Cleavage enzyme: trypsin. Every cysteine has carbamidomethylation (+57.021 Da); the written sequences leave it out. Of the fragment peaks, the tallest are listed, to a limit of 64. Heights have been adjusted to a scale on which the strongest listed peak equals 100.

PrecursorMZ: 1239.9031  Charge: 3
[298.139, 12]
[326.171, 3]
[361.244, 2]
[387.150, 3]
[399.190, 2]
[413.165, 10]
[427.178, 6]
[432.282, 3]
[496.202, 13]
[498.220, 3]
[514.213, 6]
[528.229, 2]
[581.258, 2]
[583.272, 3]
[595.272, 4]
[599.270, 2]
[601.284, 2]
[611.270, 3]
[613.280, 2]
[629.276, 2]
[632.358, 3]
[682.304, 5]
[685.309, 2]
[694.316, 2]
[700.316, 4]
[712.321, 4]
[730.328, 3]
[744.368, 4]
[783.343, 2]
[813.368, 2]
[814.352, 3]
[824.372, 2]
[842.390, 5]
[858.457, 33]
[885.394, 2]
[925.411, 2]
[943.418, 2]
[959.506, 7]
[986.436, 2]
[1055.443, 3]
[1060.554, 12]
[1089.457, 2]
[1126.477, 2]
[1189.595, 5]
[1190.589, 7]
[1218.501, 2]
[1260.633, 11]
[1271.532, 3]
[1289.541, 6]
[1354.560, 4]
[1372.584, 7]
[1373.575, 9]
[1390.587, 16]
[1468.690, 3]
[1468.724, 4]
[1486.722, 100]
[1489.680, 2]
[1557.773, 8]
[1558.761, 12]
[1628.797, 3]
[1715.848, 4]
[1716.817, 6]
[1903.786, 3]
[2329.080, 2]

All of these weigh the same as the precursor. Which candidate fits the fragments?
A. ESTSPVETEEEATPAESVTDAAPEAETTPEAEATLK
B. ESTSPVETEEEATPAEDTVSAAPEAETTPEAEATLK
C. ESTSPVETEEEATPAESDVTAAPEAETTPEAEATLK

ESTSPVETEEEATPAEDTVSAAPEAETTPEAEATLK, option B. The b and y ions that match come to 17 for A, 19 for B and 17 for C.

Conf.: 99%
Peaks accounted for:
ion	m/z
y3 +TLK	361.244
y4 +A	432.282
y6 +AE	632.358
y8 +PE	858.457
y9 +T	959.506
y10 +T	1060.554
y11 +E	1189.595
y12 +A	1260.633
y14 +PE	1486.722
y15 +A	1557.773
y16 +A	1628.797
y17 +S	1715.848
b6	601.284
b7 +E	730.328
b10 +TEE	1089.457
b11 +E	1218.501
b12 +A	1289.541
b13 +T	1390.587
b18	1903.786
y7-NH3	744.368
y14-H2O	1468.724
b4-H2O	387.150
b6-H2O	583.272
b7-H2O	712.321
b8-H2O	813.368
b12-H2O	1271.532
b13-H2O	1372.584
PAE internal	298.139
PVE internal	326.171
EATP internal	399.190
PAED internal	413.165
PEAEA internal	498.220
PAEDT internal	514.213
PEAET internal	528.229
PEAEAT internal	599.270
PAEDTV internal	613.280
PEAETT internal	629.276
PVETEE internal	685.309
y11 iso1	1190.589
b13-H2O iso1	1373.575